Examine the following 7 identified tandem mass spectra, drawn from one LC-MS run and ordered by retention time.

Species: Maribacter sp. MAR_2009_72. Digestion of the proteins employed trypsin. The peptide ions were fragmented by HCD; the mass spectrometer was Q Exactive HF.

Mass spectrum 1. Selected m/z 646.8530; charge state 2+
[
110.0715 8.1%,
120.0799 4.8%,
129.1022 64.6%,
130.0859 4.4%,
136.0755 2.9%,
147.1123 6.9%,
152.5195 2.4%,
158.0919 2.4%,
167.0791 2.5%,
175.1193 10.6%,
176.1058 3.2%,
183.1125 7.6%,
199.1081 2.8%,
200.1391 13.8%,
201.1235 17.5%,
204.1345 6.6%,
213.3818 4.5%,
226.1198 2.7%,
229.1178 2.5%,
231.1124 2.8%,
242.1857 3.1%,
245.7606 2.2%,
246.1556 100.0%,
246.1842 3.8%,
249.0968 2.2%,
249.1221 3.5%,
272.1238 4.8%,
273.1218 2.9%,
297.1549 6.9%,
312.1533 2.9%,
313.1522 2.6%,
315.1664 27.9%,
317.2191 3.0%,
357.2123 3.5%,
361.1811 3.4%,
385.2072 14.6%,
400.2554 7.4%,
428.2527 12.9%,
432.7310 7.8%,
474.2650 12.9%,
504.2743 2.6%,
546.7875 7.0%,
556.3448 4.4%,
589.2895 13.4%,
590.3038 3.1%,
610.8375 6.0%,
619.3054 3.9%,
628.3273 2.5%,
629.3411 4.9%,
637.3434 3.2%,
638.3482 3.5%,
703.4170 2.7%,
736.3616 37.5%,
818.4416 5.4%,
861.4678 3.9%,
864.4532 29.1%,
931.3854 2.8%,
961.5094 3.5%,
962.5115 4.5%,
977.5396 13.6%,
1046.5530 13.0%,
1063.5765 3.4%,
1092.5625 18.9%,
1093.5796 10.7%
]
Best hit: AKDIKFDIDAR as its M+1 isotope
Posterior probability: 0.99
Close rivals: none
Elemental formula: C57H94N16O18; Theoretical neutral mass: 1290.6932 Da; Intensity explained: 66%; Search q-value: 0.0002; Measured neutral mass: 1291.691 Da (M+1 peak)
Peak identities: 120.0799 -> imm(F), 158.0919 -> y1-NH3, 175.1193 -> y1, 183.1125 -> b2-NH3, 200.1391 -> b2, 201.1235 -> int. DI-CO, 229.1178 -> int. DI, 242.1857 -> int. IK, 246.1556 -> y2, 297.1549 -> b3-H2O, 315.1664 -> b3, 357.2123 -> int. KDI, 361.1811 -> y3, 400.2554 -> a4, 428.2527 -> b4, 432.7310 -> y7^2+, 474.2650 -> y4, 546.7875 -> y9^2+, 556.3448 -> b5, 589.2895 -> y5, 610.8375 -> y10^2+, 637.3434 -> prec-H2O^2+, 703.4170 -> b6, 736.3616 -> y6, 818.4416 -> b7, 864.4532 -> y7, 977.5396 -> y8, 1046.5530 -> b9, 1092.5625 -> y9

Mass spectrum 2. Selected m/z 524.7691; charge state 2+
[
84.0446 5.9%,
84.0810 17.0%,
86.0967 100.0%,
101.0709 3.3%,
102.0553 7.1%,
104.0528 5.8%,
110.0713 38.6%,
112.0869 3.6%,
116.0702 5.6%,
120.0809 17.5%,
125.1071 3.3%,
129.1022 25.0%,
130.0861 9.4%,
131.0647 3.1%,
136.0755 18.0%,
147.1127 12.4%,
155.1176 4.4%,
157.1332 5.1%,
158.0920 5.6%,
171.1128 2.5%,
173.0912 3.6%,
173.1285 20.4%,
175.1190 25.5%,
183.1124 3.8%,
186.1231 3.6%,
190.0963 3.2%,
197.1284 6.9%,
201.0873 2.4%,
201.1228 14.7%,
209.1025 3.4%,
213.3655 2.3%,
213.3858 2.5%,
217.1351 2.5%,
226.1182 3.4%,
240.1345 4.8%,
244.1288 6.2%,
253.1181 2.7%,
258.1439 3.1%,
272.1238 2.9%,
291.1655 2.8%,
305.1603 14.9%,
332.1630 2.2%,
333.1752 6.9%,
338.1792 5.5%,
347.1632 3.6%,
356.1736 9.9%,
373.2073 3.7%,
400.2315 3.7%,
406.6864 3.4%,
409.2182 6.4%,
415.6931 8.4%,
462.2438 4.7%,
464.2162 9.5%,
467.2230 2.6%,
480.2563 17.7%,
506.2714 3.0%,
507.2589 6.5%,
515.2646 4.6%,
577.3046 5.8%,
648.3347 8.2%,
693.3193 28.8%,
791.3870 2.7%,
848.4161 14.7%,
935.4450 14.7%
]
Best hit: LSGE[Methyl]ALMGEK
Posterior probability: 0.90
Close rivals: none
Elemental formula: C44H77N11O16S; Theoretical neutral mass: 1047.5270 Da; Intensity explained: 49%; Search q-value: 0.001; Measured neutral mass: 1047.524 Da
Peak identities: 84.0446 -> imm(E-H2O), 84.0810 -> imm(K-NH3), 86.0967 -> imm(L/I), 102.0553 -> imm(E), 104.0528 -> imm(M), 129.1022 -> y1-H2O, 130.0861 -> y1-NH3, 147.1127 -> y1, 173.1285 -> a2, 183.1124 -> b2-H2O, 201.1228 -> b2, 240.1345 -> b3-H2O, 258.1439 -> b3, 272.1238 -> int. GE[Methyl]A, 333.1752 -> y3, 464.2162 -> y4, 577.3046 -> y5, 648.3347 -> y6, 791.3870 -> y7, 848.4161 -> y8, 935.4450 -> y9

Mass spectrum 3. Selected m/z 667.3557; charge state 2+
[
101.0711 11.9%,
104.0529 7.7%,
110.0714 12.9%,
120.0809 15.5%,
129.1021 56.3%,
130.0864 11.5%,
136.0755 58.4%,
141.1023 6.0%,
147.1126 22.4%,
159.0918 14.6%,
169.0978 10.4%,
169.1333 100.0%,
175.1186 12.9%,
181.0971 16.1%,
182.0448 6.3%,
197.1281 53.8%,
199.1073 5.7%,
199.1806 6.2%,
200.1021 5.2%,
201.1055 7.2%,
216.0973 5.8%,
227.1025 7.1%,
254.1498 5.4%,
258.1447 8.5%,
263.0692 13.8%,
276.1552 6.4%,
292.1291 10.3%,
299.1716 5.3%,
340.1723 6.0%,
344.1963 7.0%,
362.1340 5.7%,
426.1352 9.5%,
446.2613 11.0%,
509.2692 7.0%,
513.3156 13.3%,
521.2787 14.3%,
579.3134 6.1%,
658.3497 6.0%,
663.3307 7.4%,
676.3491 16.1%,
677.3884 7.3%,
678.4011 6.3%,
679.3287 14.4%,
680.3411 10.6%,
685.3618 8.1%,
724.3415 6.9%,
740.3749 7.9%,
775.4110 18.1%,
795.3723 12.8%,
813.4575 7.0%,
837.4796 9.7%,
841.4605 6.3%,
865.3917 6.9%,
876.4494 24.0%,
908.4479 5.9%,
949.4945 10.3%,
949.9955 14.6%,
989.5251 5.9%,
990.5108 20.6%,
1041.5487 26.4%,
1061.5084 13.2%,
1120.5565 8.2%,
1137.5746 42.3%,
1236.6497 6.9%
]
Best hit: PVFNTVTEAVEK
Posterior probability: 0.99
Close rivals: none
Elemental formula: C60H96N14O20; Theoretical neutral mass: 1332.6925 Da; Intensity explained: 45%; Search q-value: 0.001; From protein: Succinate--CoA ligase [ADP-forming] subunit alpha (sucD, A0A1H4RTW8); Measured neutral mass: 1332.697 Da
Peak identities: 120.0809 -> imm(F), 129.1021 -> y1-H2O, 130.0864 -> y1-NH3, 147.1126 -> y1, 169.1333 -> a2, 197.1281 -> b2, 258.1447 -> y2-H2O, 276.1552 -> y2, 344.1963 -> b3, 446.2613 -> y4, 658.3497 -> b6, 676.3491 -> y6, 775.4110 -> y7, 990.5108 -> y9, 1120.5565 -> y10-NH3, 1137.5746 -> y10, 1236.6497 -> y11

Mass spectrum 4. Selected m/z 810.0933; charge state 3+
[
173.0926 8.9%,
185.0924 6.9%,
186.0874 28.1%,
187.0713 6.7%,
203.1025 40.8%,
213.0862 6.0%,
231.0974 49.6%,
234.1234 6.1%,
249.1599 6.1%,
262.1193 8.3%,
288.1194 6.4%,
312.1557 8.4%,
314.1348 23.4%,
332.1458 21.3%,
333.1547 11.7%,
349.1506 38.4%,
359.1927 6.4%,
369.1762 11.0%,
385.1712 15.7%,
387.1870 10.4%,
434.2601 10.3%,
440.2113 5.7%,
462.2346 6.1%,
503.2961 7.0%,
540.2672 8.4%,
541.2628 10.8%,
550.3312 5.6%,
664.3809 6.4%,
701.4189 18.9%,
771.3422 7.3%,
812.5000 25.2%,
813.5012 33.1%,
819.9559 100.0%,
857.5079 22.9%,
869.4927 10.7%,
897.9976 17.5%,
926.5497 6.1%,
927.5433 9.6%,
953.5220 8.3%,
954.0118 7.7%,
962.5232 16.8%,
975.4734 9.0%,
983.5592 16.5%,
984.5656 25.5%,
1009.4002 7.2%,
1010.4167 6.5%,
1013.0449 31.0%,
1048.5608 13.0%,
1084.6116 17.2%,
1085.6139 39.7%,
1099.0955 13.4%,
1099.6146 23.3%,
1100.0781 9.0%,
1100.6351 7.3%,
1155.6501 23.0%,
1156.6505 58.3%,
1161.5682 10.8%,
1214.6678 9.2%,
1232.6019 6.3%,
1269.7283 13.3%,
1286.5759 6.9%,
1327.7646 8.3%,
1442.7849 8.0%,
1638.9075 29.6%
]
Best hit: TETATEGVPVDLDNKGVGPITSVK as its M+1 isotope
Posterior probability: 0.99
Close rivals: none
Elemental formula: C104H175N27O39; Theoretical neutral mass: 2426.2540 Da; Intensity explained: 52%; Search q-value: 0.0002; Measured neutral mass: 2427.258 Da (M+1 peak)
Peak identities: 173.0926 -> int. TA, 187.0713 -> int. EG, 203.1025 -> a2, 213.0862 -> b2-H2O, 231.0974 -> b2, 288.1194 -> int. TEG, 312.1557 -> int. PVD, 314.1348 -> b3-H2O, 332.1458 -> b3, 385.1712 -> b4-H2O, 387.1870 -> int. TEGV, 434.2601 -> y4, 540.2672 -> int. PVDLD, 550.3312 -> y11^2+, 664.3809 -> y13^2+, 701.4189 -> y7, 771.3422 -> b8-H2O, 819.9559 -> y16^2+, 857.5079 -> y9, 869.4927 -> y17^2+, 897.9976 -> y18^2+, 953.5220 -> y19-H2O^2+, 954.0118 -> y19-NH3^2+, 962.5232 -> y19^2+, 1013.0449 -> y20^2+, 1048.5608 -> y21^2+, 1099.0955 -> y22^2+, 1214.6678 -> y12, 1327.7646 -> y13, 1442.7849 -> y14, 1638.9075 -> y16

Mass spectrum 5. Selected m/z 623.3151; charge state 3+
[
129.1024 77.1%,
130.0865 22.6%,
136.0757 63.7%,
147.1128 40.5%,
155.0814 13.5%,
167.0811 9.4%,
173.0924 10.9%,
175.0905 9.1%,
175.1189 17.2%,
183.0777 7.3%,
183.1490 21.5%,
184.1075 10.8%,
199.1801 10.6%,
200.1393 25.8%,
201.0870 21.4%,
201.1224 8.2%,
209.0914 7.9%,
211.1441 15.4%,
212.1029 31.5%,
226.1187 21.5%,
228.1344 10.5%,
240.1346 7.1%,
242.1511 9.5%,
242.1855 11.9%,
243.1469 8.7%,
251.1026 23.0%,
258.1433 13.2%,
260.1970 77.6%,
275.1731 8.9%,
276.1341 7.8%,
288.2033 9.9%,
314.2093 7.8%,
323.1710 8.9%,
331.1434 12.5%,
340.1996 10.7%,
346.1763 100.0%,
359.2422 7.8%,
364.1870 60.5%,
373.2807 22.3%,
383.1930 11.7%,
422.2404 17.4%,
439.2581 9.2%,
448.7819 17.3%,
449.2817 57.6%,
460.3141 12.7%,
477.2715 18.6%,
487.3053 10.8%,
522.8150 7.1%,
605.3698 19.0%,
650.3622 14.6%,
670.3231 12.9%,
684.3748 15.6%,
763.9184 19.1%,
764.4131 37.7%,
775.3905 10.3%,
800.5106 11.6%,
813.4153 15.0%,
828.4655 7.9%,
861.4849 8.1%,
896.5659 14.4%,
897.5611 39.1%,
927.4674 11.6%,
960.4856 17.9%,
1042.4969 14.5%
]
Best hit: AMQLNPGLDYNYQLAR as its M+1 isotope
Posterior probability: 0.95
Close rivals: none
Elemental formula: C82H127N23O25S; Theoretical neutral mass: 1865.9094 Da; Intensity explained: 15%; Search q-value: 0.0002; Measured neutral mass: 1866.923 Da (M+1 peak)
Peak identities: 136.0757 -> imm(Y), 175.0905 -> a2, 175.1189 -> y1, 331.1434 -> b3, 359.2422 -> y3, 487.3053 -> y4, 650.3622 -> y5, 764.4131 -> y6, 927.4674 -> y7, 1042.4969 -> y8

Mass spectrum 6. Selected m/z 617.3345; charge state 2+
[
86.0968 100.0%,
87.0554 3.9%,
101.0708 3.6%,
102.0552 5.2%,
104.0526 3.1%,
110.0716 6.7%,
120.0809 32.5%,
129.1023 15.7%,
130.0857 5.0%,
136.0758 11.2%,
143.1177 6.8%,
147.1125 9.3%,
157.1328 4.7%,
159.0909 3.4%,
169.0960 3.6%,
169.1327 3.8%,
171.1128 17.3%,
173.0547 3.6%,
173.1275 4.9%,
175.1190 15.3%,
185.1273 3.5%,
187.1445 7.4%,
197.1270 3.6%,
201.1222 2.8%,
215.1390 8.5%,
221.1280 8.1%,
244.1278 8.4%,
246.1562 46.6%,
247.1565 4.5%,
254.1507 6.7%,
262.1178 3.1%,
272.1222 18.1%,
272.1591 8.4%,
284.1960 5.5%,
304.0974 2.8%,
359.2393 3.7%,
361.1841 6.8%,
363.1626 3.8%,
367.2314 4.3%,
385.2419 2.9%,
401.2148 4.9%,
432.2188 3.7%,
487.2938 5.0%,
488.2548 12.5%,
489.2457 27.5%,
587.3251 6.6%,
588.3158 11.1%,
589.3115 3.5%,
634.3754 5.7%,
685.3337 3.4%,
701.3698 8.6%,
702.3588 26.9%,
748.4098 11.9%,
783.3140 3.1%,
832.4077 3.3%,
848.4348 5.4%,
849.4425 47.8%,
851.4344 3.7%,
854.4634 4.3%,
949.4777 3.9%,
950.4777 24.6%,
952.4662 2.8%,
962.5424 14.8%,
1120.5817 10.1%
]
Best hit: IGLTFNVGAN[Deamidated]AR
Posterior probability: 0.99
Close rivals: none
Elemental formula: C54H88N16O17; Theoretical neutral mass: 1232.6513 Da; Intensity explained: 58%; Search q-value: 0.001; Measured neutral mass: 1232.654 Da
Peak identities: 86.0968 -> imm(L/I), 87.0554 -> imm(N), 120.0809 -> imm(F), 143.1177 -> a2, 171.1128 -> b2, 175.1190 -> y1, 187.1445 -> int. LT-CO, 197.1270 -> int. LT-H2O, 215.1390 -> int. LT, 246.1562 -> y2, 254.1507 -> int. GLT-H2O, 262.1178 -> int. FN, 272.1591 -> int. GLT, 284.1960 -> b3, 361.1841 -> y3, 367.2314 -> b4-H2O, 385.2419 -> b4, 432.2188 -> y4, 489.2457 -> y5, 588.3158 -> y6, 685.3337 -> y7-NH3, 702.3588 -> y7, 832.4077 -> y8-NH3, 950.4777 -> y9, 1120.5817 -> y11

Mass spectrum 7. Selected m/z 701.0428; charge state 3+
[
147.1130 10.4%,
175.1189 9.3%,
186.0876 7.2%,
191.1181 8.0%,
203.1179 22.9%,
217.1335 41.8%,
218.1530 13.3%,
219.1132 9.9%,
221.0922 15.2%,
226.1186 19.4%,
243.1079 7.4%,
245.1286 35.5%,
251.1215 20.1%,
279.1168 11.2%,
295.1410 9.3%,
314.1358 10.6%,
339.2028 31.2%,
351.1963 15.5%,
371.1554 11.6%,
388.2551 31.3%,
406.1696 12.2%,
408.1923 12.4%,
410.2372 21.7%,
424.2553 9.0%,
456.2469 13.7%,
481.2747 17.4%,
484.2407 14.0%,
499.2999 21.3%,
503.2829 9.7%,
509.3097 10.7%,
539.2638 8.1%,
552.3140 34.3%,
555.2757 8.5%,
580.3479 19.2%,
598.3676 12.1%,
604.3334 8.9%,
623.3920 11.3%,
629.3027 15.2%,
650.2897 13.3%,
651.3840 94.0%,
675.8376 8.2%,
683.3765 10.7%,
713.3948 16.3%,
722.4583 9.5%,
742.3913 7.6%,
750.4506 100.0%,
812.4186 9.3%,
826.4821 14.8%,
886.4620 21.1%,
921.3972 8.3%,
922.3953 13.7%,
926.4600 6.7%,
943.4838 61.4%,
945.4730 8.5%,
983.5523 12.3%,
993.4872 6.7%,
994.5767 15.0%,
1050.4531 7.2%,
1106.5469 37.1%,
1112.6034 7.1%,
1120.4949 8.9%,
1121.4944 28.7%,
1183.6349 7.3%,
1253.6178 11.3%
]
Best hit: VPQLAAAVPFYGGQPTDGIAK as its M+1 isotope
Posterior probability: 0.99
Close rivals: none
Elemental formula: C97H150N24O28; Theoretical neutral mass: 2099.1051 Da; Intensity explained: 72%; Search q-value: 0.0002; Measured neutral mass: 2100.107 Da (M+1 peak)
Peak identities: 147.1130 -> y1, 186.0876 -> int. GQ, 217.1335 -> int. PF-CO, 218.1530 -> y2, 221.0922 -> int. YG, 226.1186 -> int. PQ, 243.1079 -> int. GGQ, 245.1286 -> int. PF, 314.1358 -> int. PTD, 339.2028 -> int. PQL, 351.1963 -> y7^2+, 371.1554 -> int. PTDG, 388.2551 -> y4, 406.1696 -> int. YGGQ, 408.1923 -> int. PFY, 410.2372 -> int. PQLA, 481.2747 -> int. PQLAA, 484.2407 -> int. PTDGI, 503.2829 -> y5, 509.3097 -> b5, 552.3140 -> int. PQLAAA, 555.2757 -> int. PTDGIA, 580.3479 -> b6, 604.3334 -> y6, 623.3920 -> a7, 650.2897 -> int. PFYGGQ, 651.3840 -> b7, 675.8376 -> y13^2+, 683.3765 -> y7-H2O, 722.4583 -> a8, 750.4506 -> b8, 812.4186 -> y8-NH3, 886.4620 -> y9, 926.4600 -> y10-NH3, 943.4838 -> y10, 994.5767 -> b10, 1106.5469 -> y11, 1253.6178 -> y12